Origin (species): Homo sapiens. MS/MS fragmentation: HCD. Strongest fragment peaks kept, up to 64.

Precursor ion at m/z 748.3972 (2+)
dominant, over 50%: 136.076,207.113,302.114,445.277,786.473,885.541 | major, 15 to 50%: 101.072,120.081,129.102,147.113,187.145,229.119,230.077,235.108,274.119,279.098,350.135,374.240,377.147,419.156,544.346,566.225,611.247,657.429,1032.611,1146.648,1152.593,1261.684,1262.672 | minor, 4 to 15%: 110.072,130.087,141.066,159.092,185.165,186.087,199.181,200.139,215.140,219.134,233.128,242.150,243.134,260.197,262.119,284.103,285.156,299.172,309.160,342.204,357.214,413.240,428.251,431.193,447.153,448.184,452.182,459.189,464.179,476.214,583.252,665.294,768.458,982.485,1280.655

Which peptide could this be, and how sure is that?
AYDNFVELVANLK, probability 0.99

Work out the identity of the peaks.
120.081: imm(F); 129.102: y1-H2O; 130.087: y1-NH3; 136.076: imm(Y); 147.113: y1; 186.087: int(AN); 207.113: a2; 215.140: int(EL-CO); 229.119: int(VE); 230.077: int(DN); 235.108: b2; 243.134: int(EL); 260.197: y2; 262.119: int(NF); 279.098: int(YD); 285.156: int(VAN); 299.172: int(ANL); 342.204: int(VEL); 350.135: b3; 357.214: y3-NH3; 374.240: y3; 377.147: int(DNF); 413.240: int(ELVA); 428.251: y4-NH3; 445.277: y4; 447.153: b4-NH3; 464.179: b4; 476.214: int(DNFV); 544.346: y5; 583.252: a5; 611.247: b5; 657.429: y6; 768.458: y7-H2O; 786.473: y7; 885.541: y8; 1032.611: y9; 1146.648: y10; 1261.684: y11

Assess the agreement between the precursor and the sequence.
Referenced to the computed m/z of 748.3932, the error is +5.3 ppm.

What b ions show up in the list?
b2, b3, b4 and b5.

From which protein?
Programmed cell death 6-interacting protein (PDCD6IP, Q8WUM4), residues 659 to 671.